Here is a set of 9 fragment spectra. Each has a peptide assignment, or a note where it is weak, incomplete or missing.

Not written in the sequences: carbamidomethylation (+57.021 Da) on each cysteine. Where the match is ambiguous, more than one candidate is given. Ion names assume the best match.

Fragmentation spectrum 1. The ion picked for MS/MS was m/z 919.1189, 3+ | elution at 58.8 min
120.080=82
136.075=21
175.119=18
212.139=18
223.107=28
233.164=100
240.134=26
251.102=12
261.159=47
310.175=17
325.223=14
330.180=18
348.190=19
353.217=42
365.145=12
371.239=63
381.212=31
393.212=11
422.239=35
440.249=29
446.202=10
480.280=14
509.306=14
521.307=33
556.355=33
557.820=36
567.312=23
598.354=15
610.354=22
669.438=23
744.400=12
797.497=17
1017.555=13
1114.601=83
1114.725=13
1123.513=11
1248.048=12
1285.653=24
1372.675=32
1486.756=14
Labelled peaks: 120.08: imm F; 136.08: imm Y; 175.12: y1; 223.11: internal SY-28; 233.16: a2; 251.10: internal SY; 261.16: b2; 325.22: internal KPV; 330.18: b3-18; 348.19: b3; 365.15: internal SYN; 371.24: y3; 446.20: internal PGYQ; 556.36: y5; 557.82: y10(2+); 669.44: y6; 797.50: y7
Peptide candidates: {"FLSYNSGNEEELSGNPGYQLGKPVR": "90%"}
Calculated monoisotopic mass: 2754.3249 Da
Explained intensity: 50%
Source protein: Tectonic-2 (TCTN2, Q96GX1)
Residues the ladder does not order: F1-L2, Y4-N15, P16-Y18, G21-K22, P23-V24

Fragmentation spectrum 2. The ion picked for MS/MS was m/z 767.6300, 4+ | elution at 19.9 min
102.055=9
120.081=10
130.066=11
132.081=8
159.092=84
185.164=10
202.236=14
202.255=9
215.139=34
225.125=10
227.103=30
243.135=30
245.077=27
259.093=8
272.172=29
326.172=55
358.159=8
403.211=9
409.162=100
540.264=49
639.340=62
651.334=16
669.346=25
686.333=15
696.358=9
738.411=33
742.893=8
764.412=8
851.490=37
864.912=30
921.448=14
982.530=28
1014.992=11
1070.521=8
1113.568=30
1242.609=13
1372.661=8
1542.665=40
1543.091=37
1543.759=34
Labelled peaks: 102.06: a1; 159.09: imm W; 215.14: a2; 225.13: b2-18; 227.10: internal PE; 243.14: b2; 245.08: internal DE; 259.09: internal EE; 272.17: y2; 326.17: b3-18; 358.16: internal LDE; 403.21: y3; 540.26: y4; 639.34: y5; 651.33: b6-18; 669.35: b6; 686.33: y11(2+); 696.36: internal PEVLQE; 738.41: y6; 764.41: b7-18; 851.49: y7; 864.91: y14(2+); 921.45: y15(2+); 982.53: y8; 1113.57: y9; 1242.61: y10
Peptide candidates: {"ELTPEVLQEWLDELEEMMLVVHMPR isolated at M+1": "85%", "ELTPEVLQ[Deamidated]EWLDELEEMMLVVHMPR": "5%"}
Either deamidation, or the instrument picked a heavier isotope.
Calculated monoisotopic mass: 3065.4912 Da
Explained intensity: 70%
Source protein: Antithrombin-III (SERPINC1, P01008)
Residues the ladder does not order: E1-L2, T3-V6, L7-W10, D12-L14, P24-R25

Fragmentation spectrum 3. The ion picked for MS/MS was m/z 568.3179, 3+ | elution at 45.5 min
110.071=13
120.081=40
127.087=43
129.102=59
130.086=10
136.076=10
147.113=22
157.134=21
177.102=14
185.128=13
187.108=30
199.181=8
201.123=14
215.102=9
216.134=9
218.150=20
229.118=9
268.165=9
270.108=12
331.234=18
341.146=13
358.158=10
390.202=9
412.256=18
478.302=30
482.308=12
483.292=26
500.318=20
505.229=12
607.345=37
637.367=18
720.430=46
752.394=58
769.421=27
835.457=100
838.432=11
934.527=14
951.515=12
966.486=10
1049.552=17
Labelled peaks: 120.08: imm F; 129.10: y1-18; 130.09: y1-17; 147.11: y1; 157.13: internal LA-28; 185.13: internal LA; 187.11: internal DV-28; 201.12: y2-17; 215.10: internal DV; 216.13: b2; 218.15: y2; 229.12: internal DL; 268.17: internal PVA; 331.23: y3; 358.16: internal DLE; 390.20: internal LEF; 412.26: b4; 478.30: y4; 483.29: b5; 505.23: internal DLEF; 607.35: y5; 637.37: b6-17; 720.43: y6; 752.39: b7-17; 769.42: b7; 835.46: y7; 934.53: y8; 966.49: b9-17; 1049.55: y9
Peptide candidates: {"KSPVAK[Carbamyl]DVDLEFLAK": "85%", "[Carbamyl]-KSPVAKDVDLEFLAK": "10%"}
The peaks do not settle the modification site.
Calculated monoisotopic mass: 1701.9301 Da
Explained intensity: 81%
Source protein: Transitional endoplasmic reticulum ATPase (VCP, P55072)
Residues the ladder does not order: K1-S2, P3-V4

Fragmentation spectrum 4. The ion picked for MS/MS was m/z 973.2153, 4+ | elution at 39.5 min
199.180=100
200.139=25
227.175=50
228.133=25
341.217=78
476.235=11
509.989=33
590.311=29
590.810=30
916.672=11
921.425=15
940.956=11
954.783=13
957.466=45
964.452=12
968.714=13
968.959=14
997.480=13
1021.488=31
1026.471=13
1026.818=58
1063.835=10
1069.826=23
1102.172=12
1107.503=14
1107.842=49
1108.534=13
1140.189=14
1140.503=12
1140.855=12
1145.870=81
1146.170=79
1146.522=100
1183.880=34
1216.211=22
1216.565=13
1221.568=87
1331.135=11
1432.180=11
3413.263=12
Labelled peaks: 199.18: a2; 200.14: internal IN-28; 227.18: b2; 228.13: internal IN; 341.22: b3; 476.24: y4; 954.78: y26(3+); 957.47: y17(2+); 968.71: prec-17(4+); 968.96: prec-17(4+) 13C; 997.48: y27(3+); 1026.47: y28(3+); 1107.50: y30(3+); 1107.84: y30(3+) 13C; 1145.87: y31(3+); 1221.57: y33(3+)
Peptide candidates: {"IINLDNESQTTSSSNNEKPGEQEKEEDIAVLAEEK isolated at M+1": "75%", "IINLDNESQTTSSSNN[Deamidated]EKPGEQEKEEDIAVLAEEK": "5%", "IINLDNESQTTSSSN[Deamidated]NEKPGEQEKEEDIAVLAEEK": "5%"}
Source protein: WD repeat-containing protein 48 (WDR48, Q8TAF3)

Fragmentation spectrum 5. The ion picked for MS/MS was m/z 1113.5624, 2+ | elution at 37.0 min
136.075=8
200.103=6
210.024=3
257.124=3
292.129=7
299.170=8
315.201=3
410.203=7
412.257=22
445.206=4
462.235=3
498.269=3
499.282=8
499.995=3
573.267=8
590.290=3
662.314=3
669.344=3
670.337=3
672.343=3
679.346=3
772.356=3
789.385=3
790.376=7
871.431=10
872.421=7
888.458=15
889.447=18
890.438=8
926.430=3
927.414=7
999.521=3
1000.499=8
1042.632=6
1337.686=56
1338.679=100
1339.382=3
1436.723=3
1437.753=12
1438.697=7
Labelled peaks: 136.08: imm Y; 200.10: b2; 315.20: y3; 410.20: internal PSPQ; 412.26: y4; 462.24: internal GLYQ; 499.28: y5; 662.31: b6; 669.34: y13(2+); 772.36: b7-18; 790.38: b7; 871.43: b8-18; 872.42: b8-17; 889.45: b8; 999.52: y9; 1337.69: y13
Peptide candidates: {"AQQ[Deamidated]GLYQVPGPSPQFQSPPAK": "40%", "AQQGLYQ[Deamidated]VPGPSPQFQSPPAK": "35%", "AQQGLYQVPGPSPQFQ[Deamidated]SPPAK": "5%", "AQQGLYQVPGPSPQ[Deamidated]FQSPPAK": "5%"}
The peaks do not settle the modification site.
Source protein: Breast cancer anti-estrogen resistance protein 1 (BCAR1, P56945)

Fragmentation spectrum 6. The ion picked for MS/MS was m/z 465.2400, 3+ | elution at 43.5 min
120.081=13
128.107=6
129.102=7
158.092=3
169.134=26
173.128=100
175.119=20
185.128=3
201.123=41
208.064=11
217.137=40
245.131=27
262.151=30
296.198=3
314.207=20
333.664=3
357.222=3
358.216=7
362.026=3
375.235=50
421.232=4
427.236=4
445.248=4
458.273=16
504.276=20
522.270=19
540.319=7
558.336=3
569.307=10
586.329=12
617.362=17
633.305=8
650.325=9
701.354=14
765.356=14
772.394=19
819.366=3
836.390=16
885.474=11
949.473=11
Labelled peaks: 158.09: y1-17; 173.13: a2; 175.12: y1; 185.13: internal LA; 201.12: b2; 217.14: internal LM-28; 245.13: internal LM; 262.15: y2; 296.20: b3-18; 314.21: b3; 357.22: y3-18; 358.22: internal LML; 375.24: y3; 427.24: b4-18; 445.25: b4; 458.27: y4-64; 522.27: y4; 540.32: b5-18; 558.34: b5; 586.33: y5-64; 633.31: y5-17; 650.33: y5; 701.35: y6-64; 765.36: y6; 772.39: y7-64; 819.37: y7-17; 836.39: y7; 885.47: y8-64; 949.47: y8
Peptide candidates: {"TVLMLADQM[Oxidation]ISR": "90%"}
Calculated monoisotopic mass: 1392.7105 Da
Explained intensity: 81%
Residues the ladder does not order: T1-V2

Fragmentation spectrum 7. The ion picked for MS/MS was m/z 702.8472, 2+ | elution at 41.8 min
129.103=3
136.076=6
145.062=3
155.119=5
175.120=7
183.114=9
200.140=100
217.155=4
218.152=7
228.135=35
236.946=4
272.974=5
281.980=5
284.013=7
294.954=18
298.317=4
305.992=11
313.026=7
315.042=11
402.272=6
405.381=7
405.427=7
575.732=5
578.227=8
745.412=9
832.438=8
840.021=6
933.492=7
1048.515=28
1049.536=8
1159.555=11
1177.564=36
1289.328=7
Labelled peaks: 129.10: y1-18; 200.14: a2; 218.15: y2; 228.14: b2; 402.27: y4; 745.41: y7; 832.44: y8; 933.49: y9; 1048.52: y10; 1159.56: y11-18; 1177.56: y11
Peptide candidates: {"NIQ[Deamidated]DTSDLDAIAK": "99%"}
Calculated monoisotopic mass: 1403.6780 Da
Explained intensity: 62%
Source protein: Constitutive coactivator of PPAR-gamma-like protein 1 (FAM120A, Q9NZB2)
Residues the ladder does not order: N1-I2, D7-D9, A10-I11, A12-K13

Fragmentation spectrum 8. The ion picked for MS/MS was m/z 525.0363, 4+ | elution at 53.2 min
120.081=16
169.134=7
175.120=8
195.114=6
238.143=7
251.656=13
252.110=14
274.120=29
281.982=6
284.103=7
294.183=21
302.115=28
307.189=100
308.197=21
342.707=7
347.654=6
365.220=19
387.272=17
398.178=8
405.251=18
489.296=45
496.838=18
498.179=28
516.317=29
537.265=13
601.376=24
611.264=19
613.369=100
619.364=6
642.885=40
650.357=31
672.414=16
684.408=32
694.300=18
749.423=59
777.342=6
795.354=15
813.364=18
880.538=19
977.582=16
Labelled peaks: 175.12: y1; 195.11: internal PP; 252.11: b2; 294.18: internal PPV; 307.19: y5(2+); 308.20: internal PPL; 342.71: y6(2+); 347.65: b6-18(2+); 365.22: internal PPVA; 387.27: y3; 398.18: b7-18(2+); 405.25: internal PPLP; 489.30: y9(2+); 498.18: b4; 516.32: y4; 601.38: internal PPLPPV; 611.26: b5; 613.37: y5; 642.89: y12(2+); 684.41: y6; 694.30: b6-18; 795.35: b7-18; 813.36: b7; 880.54: y8; 977.58: y9
Peptide candidates: {"NHMDITTPPLPPVAPEVLR": "99%"}
Calculated monoisotopic mass: 2096.1088 Da
Explained intensity: 71%
Source protein: Constitutive coactivator of PPAR-gamma-like protein 1 (FAM120A, Q9NZB2)
Residues the ladder does not order: N1-H2, M3-D4, P8-L10, P12-V13, V17-L18

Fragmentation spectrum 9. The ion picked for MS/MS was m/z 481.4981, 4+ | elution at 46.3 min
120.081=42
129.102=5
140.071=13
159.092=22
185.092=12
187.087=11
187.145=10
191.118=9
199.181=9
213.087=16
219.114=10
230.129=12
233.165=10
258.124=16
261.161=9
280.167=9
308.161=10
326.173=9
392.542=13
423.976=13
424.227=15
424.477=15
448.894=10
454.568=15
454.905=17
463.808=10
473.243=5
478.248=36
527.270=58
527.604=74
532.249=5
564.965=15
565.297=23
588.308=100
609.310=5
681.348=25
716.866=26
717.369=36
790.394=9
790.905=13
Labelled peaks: 120.08: imm F; 129.10: y1-18; 159.09: imm W; 191.12: internal FA-28; 213.09: b2-18; 219.11: internal FA; 230.13: internal AW-28; 233.17: internal LF-28; 258.12: internal AW; 261.16: internal LF; 326.17: b3-18; 392.54: y10(3+); 423.98: y14(4+); 424.23: y14(4+) 13C; 424.48: y14(4+) 13C2; 454.57: y11(3+); 454.91: y11(3+) 13C; 473.24: b12(3+); 478.25: y12(3+); 527.27: y13(3+); 527.60: y13(3+) 13C; 564.97: y14(3+); 565.30: y14(3+) 13C; 588.31: y10(2+); 681.35: y11(2+); 716.87: y12(2+); 717.37: y12(2+) 13C; 790.39: y13(2+)
Peptide candidates: {"ETLFAWPDKKSNEMVK": "90%"}
Calculated monoisotopic mass: 1921.9608 Da
Explained intensity: 85%
Source protein: Cysteine dioxygenase type 1 (CDO1, Q16878)
Residues the ladder does not order: E1-T2, P7-N12, E13-K16

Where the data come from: The sample was sourced from Homo sapiens. Proteins were proteolysed with trypsin. Fragmentation was carried out by HCD.